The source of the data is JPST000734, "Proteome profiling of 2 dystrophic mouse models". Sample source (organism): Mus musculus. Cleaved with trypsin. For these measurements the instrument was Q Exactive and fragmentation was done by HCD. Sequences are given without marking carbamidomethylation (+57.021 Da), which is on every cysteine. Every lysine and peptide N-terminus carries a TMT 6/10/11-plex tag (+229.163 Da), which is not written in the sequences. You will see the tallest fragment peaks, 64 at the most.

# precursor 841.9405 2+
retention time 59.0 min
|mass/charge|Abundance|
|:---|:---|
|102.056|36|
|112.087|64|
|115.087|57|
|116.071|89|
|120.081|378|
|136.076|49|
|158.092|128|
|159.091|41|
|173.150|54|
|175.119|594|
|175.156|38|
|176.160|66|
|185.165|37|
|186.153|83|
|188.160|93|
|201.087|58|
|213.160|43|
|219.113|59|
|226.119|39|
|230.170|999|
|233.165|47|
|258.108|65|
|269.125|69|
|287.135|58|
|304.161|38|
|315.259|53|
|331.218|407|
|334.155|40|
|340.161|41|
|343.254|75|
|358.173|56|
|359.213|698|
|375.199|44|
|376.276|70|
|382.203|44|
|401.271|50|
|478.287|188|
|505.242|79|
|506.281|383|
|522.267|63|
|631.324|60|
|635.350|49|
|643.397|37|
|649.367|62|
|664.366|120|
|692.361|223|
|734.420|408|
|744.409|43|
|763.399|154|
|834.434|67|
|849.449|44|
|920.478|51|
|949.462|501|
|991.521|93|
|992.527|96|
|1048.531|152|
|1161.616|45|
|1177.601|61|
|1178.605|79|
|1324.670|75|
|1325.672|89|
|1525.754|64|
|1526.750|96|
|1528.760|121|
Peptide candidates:
* EFWAADVIFAER (confidence 0.99)
Modified residues: only the fixed ones
Chemical formula: C77[13C]4H116N17[15N]O21
Monoisotopic mass: 1681.8667 Da
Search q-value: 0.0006
Source protein: Histone-lysine N-methyltransferase Smyd1 (Smyd1, P97443)
Location: 26-37
Taxon: Mus musculus
Neutral mass: 1681.866 Da
Marked peaks: 102.06 immonium E, 112.09 immonium R-NH3, 120.08 immonium F, 158.09 y1-NH3, 159.09 immonium W, 175.12 y1, 185.17 int(VI-CO), 201.09 int(AE), 213.16 int(VI), 219.11 int(FA), 230.17 intact tag, 258.11 int(AAD), 287.14 y2-NH3, 304.16 y2, 331.22 a1, 334.16 int(FW), 358.17 y3-NH3, 359.21 b1, 375.20 y3, 478.29 a2, 505.24 y4-NH3, 506.28 b2, 522.27 y4, 635.35 y5, 664.37 a3, 692.36 b3, 734.42 y6, 763.40 b4, 834.43 b5, 849.45 y7, 920.48 y8, 949.46 b6, 991.52 y9, 992.53 y9 M+1, 1048.53 b7, 1161.62 b8, 1177.60 y10, 1178.61 y10 M+1, 1324.67 y11, 1325.67 y11 M+1